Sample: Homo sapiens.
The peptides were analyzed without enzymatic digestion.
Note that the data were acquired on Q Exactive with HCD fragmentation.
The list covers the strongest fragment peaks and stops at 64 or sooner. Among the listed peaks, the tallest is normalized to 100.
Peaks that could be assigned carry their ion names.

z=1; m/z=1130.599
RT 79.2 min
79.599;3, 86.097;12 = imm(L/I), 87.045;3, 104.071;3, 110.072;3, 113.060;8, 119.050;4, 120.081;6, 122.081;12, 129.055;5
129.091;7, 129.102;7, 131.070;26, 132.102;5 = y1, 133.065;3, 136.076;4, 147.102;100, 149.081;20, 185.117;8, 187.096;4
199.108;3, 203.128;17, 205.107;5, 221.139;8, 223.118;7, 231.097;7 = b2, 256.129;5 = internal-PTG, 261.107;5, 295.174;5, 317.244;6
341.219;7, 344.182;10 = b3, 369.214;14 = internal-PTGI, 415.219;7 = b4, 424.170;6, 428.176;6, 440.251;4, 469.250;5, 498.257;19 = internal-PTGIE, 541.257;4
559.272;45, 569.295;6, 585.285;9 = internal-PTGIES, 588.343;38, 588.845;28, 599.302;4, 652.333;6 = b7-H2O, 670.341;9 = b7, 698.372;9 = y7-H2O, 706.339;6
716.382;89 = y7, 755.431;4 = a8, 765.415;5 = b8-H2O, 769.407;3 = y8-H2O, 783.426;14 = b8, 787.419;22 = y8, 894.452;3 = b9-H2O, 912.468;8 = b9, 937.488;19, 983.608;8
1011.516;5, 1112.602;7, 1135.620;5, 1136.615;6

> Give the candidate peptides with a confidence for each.
TEIAPTGIESL
Estimated confidence: very high

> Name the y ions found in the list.
y1, y7 and y8.